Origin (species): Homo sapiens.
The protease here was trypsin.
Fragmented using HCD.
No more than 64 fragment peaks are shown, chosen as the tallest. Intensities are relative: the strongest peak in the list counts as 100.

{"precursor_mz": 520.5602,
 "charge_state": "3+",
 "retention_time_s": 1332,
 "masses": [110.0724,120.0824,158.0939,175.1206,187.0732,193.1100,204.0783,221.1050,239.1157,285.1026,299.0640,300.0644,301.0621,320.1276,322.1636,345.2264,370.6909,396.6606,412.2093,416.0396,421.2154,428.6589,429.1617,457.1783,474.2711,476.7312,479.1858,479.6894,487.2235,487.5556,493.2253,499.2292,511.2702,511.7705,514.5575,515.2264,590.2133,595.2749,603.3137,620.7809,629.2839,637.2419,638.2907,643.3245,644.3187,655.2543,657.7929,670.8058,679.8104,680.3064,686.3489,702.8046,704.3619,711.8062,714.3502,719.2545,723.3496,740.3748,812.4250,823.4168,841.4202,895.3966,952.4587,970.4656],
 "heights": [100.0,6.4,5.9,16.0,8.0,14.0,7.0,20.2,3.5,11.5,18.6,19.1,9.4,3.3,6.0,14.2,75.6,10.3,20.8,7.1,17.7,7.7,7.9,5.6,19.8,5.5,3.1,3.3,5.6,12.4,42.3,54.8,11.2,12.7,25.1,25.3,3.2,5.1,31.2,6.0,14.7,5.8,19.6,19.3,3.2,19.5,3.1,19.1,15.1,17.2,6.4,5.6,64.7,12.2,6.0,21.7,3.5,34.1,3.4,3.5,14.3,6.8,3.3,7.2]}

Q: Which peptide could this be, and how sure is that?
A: HM(ox)SSMEHTEEGLR (very high, 99%)

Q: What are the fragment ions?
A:
110.0724,immonium H
158.0939,y1-NH3
175.1206,y1
187.0732,internal EG
221.1050,b2-CH4SO
239.1157,internal HT
285.1026,b2
345.2264,y3
412.2093,y7-H2O 2+
421.2154,y7 2+
428.6589,b7 2+
429.1617,b7 2+ isotope
474.2711,y4
476.7312,y8-H2O 2+
479.1858,b8 2+
479.6894,b8 2+ isotope
499.2292,p-CH4SO 3+
514.5575,p-H2O 3+
590.2133,b5
603.3137,y5
629.2839,y11-H2O 2+
638.2907,y11 2+
655.2543,b6-CH4SO
679.8104,y12-CH4SO 2+
680.3064,y12-CH4SO 2+ isotope
686.3489,y6-H2O
702.8046,y12-H2O 2+
704.3619,y6
711.8062,y12 2+
719.2545,b6
823.4168,y7-H2O
841.4202,y7
952.4587,y8-H2O
970.4656,y8

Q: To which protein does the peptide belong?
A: BCAS3 microtubule associated cell migration factor (BCAS3, Q9H6U6), residues 847 to 859.

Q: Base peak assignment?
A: Identity of m/z 110.0724: immonium H - the immonium ion of histidine.